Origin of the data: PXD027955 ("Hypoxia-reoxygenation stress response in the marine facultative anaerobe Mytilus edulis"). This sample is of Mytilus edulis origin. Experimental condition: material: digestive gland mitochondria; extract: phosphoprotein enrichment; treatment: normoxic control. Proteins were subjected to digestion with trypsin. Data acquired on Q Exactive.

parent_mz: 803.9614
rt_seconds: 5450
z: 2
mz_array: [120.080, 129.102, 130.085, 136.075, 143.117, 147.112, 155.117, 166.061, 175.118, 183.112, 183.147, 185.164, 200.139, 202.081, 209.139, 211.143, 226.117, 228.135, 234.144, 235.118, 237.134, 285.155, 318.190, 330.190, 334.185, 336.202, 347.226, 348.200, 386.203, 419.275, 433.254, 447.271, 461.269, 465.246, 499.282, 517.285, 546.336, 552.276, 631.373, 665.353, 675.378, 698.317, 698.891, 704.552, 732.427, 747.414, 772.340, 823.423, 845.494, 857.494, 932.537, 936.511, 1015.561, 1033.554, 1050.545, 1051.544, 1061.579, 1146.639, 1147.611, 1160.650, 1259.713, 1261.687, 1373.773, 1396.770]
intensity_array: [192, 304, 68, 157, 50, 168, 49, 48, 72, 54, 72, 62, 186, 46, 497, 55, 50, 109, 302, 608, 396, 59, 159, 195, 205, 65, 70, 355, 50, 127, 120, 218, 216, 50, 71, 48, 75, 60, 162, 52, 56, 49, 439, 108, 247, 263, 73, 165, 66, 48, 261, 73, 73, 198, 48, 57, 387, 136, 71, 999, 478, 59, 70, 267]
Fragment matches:
m/z 1160.650: y11
m/z 235.118: internal PH
m/z 209.139: internal HV-CO
m/z 1259.713: y12
m/z 698.891: y13^2
m/z 237.134: internal HV
m/z 1061.579: y10
m/z 348.200: b3
m/z 129.102: y1-H2O
m/z 234.144: y2
m/z 1396.770: y13
m/z 747.414: y14^2
m/z 932.537: y9
m/z 732.427: y7
m/z 447.271: b4
m/z 461.269: y4
m/z 334.185: internal PHV
m/z 1033.554: b10
m/z 330.190: b3-H2O
m/z 200.139: internal IN-CO
m/z 147.112: y1
m/z 631.373: y6
m/z 1146.639: b11
m/z 419.275: a4
m/z 433.254: internal PHVV
m/z 228.135: internal IN
m/z 546.336: b5
m/z 1015.561: b10-H2O
m/z 183.147: a2
m/z 1373.773: b13
m/z 347.226: y3
m/z 130.085: y1-NH3
m/z 336.202: internal HVV
m/z 285.155: internal GIN
m/z 675.378: b6
m/z 211.143: b2
m/z 386.203: internal TGIN
m/z 465.246: internal HVVE
m/z 517.285: b10^2
Peptide: IPHVVESLTGINISK (0.99)
Modified residues: none
Elemental formula: C72H123N19O22
Calculated monoisotopic mass: 1605.9090 Da
Mass error: -0.5 ppm
Intensity explained: 82%
Bonds covered: 13 of 14
Species: Mytilus edulis